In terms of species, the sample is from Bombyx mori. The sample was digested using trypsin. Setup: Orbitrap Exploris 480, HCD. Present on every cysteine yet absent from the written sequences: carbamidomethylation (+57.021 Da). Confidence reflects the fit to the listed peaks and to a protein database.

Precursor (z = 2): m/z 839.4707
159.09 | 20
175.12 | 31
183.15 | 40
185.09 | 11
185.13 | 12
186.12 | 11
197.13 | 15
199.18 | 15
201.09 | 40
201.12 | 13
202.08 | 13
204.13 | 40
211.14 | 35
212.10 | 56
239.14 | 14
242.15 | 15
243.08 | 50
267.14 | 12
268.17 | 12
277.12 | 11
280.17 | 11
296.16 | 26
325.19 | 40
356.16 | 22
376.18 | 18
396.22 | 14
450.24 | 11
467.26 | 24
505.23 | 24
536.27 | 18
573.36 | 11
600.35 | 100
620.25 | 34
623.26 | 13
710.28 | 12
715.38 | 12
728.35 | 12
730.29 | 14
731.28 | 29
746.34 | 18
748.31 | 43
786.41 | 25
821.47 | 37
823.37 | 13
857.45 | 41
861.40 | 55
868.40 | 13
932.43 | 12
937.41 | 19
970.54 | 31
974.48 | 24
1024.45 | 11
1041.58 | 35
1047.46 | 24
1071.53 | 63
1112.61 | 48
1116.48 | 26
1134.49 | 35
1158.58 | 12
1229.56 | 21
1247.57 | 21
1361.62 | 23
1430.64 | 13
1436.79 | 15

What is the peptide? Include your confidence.
1. AAVPNIAALAADPSAAVR: 99%

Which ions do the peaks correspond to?
175.12 (y1); 242.15 (b3); 268.17 (int AVP); 325.19 (int PNI); 467.26 (int PNIAA); 600.35 (y6); 715.38 (y7); 786.41 (y8); 857.45 (y9); 970.54 (y10); 1041.58 (y11); 1112.61 (y12); 1436.79 (y15)

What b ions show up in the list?
b3.

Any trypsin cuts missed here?
No missed cleavages.

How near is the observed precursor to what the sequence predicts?
We calculate m/z 839.4678, so the error is +3.5 ppm.

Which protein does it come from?
TOG domain-containing protein (A0A8R2M2N8), residues 167 to 184 (other genes whose proteins hold it: 2).